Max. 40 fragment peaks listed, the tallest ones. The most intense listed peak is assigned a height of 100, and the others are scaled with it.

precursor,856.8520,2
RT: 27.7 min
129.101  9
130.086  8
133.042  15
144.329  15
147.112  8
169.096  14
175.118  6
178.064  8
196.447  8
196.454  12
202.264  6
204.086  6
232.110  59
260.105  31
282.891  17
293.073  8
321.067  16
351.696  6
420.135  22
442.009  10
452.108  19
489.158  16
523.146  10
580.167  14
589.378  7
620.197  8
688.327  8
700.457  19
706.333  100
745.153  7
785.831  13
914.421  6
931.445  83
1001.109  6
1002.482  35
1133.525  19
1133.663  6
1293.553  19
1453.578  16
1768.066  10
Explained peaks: 147.112: y1; 706.333: y7; 931.445: y9; 1002.482: y10; 1133.525: y11; 1293.553: y12; 1453.578: y13; 260.105: b2; 420.135: b3; 580.167: b4; 129.101: y1-H2O; 130.086: y1-NH3; 688.327: y7-H2O; 914.421: y9-NH3; 133.042: a1; 232.110: a2; 169.096: int(AP); 293.073: int(C(cam)C(cam)-CO); 321.067: int(C(cam)C(cam)); 452.108: int(C(cam)C(cam)M); 523.146: int(C(cam)C(cam)MA)
Possible identities:
* C(cam)VC(cam)C(cam)MAPQPNSSSSK (probable, 90%)
Elemental formula: C65H109N21O25S4
Calculated monoisotopic mass: 1711.6786 Da
Precursor mass error: +6.3 ppm
Explained intensity: 74%
Bonds covered: 7 of 14
Species: Sparus aurata
Order not fixed by the main ion series: C1-V2, P7-Q8, P9-S14

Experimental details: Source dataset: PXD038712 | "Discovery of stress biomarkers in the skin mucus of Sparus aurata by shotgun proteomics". Source organism: Sparus aurata. Experimental condition: material: skin mucus; treatment: hypoxia. The proteins were cleaved with trypsin. The peptides were measured on Q Exactive.